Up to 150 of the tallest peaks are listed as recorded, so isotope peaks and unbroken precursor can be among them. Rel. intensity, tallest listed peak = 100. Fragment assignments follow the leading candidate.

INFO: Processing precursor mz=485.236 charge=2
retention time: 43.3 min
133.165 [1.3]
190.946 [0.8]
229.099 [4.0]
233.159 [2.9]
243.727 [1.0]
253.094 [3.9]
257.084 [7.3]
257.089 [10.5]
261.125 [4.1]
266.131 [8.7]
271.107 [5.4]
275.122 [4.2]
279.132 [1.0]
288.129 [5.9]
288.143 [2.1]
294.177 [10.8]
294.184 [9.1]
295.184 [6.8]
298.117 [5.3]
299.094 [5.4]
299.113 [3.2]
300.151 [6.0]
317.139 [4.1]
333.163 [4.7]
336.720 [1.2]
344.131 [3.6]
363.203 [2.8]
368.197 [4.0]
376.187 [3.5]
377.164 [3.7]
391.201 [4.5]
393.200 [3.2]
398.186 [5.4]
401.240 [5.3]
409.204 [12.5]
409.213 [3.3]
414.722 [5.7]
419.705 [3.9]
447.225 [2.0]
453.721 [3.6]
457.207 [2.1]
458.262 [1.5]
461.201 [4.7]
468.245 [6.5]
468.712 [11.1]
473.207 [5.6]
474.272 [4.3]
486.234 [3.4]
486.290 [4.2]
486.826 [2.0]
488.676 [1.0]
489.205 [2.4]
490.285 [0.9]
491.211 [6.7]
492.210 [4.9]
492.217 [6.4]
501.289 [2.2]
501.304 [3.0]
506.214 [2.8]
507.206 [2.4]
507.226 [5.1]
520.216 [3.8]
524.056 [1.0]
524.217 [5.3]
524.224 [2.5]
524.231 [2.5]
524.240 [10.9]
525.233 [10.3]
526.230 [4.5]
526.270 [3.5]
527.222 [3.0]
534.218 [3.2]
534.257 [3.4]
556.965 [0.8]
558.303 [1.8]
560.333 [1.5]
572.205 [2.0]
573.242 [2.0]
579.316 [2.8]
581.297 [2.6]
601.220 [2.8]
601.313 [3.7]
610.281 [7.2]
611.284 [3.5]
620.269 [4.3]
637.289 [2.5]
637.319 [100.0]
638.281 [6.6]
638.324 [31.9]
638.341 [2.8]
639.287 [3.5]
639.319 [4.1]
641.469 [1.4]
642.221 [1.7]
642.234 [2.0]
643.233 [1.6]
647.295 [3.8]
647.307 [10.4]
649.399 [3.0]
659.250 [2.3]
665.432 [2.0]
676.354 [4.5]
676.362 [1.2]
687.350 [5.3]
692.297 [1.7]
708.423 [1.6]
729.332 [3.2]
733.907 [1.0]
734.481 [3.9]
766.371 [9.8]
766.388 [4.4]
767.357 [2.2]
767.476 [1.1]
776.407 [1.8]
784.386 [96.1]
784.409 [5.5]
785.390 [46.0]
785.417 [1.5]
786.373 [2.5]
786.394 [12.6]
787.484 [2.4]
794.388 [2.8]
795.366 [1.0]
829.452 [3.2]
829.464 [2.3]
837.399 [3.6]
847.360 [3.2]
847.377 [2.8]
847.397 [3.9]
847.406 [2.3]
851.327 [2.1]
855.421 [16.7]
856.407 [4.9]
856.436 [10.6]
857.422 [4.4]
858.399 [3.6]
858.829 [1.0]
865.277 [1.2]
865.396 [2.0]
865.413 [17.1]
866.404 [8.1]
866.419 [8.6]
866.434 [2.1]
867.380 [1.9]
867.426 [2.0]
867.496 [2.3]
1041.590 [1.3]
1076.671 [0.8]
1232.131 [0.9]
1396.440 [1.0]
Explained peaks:
- y(2) +FK, 294.184
- y(3) +D, 409.213
- y(4) +D, 524.231
- y(5) +L, 637.319
- y(6) +F, 784.386
- y(7) +A, 855.421
- y(3)-H2O, 391.201
- y(4)-NH3, 507.206
- y(6)-H2O, 766.371
- y(6)-NH3, 767.357
- y(7)-H2O, 837.399
- y(7)-NH3(2+), 419.705
- internal FLD, 376.187
- internal AFLD, 447.225
- internal FLDD, 491.211
- y(5) iso1, 638.324
- y(6) iso1, 785.390
- y(6) iso2, 786.394
Rank 1: NAFLDDFK (99%)
Modifications: none
Elemental formula: C45H64N10O14
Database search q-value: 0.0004

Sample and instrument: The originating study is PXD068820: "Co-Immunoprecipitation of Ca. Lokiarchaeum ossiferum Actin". The sample was prepared from Candidatus Lokiarchaeum ossiferum. Sample details: material: formaldehyde-crosslinked cell lysate; treatment: anti-Lokiactin antibody pull-down; extract: immunoprecipitation, on-bead digest. Peptides were generated by digestion with trypsin. The mass spectrometer was timsTOF HT.